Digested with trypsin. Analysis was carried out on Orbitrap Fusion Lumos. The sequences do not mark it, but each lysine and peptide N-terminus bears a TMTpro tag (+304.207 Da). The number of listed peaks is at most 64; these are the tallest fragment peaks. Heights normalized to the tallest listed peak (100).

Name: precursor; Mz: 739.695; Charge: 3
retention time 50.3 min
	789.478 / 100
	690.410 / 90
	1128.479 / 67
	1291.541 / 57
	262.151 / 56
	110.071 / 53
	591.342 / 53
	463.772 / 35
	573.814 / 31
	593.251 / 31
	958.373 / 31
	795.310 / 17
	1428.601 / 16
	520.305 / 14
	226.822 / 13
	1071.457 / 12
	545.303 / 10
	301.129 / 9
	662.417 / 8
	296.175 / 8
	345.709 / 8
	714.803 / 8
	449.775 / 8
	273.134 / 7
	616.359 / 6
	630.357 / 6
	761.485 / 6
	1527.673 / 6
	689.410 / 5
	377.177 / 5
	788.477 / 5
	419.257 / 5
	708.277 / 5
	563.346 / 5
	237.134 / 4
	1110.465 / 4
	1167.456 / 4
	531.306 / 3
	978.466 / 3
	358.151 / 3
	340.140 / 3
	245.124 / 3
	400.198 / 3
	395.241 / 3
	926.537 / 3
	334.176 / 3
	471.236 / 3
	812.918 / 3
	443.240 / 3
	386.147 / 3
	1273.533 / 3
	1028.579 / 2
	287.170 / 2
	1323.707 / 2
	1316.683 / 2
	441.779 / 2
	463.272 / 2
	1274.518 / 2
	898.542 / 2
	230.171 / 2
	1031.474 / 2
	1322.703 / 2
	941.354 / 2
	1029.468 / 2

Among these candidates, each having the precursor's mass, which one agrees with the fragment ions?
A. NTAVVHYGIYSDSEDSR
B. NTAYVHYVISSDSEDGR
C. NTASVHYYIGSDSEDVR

Answer: A
Matches among the b and y ions: 24 for A, 3 for B and 3 for C.

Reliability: high
Assigned peaks: imm(H) 110.071; internal-VH 237.134; y2-NH3 245.124; y2 262.151; internal-HY-CO 273.134; internal-HY 301.129; internal-YGI 334.176; internal-HYG 358.151; y3 377.177; internal-VHY 400.198; b1 419.257; b6^2 463.772; internal-HYGI 471.236; b2 520.305; b7^2 545.303; a3 563.346; b8^2 573.814; b3 591.342; y5 593.251; b9^2 630.357; a4 662.417; b4 690.410; y6 708.277; y12^2 714.803; a5 761.485; b5 789.478; y7 795.310; b12^2 812.918; a6 898.542; b6 926.537; y8-NH3 941.354; y8 958.373; b15^2 978.466; y9 1071.457; y10-H2O 1110.465; y10 1128.479; y11-H2O 1273.533; y11-NH3 1274.518; y11 1291.541; y12 1428.601; y13 1527.673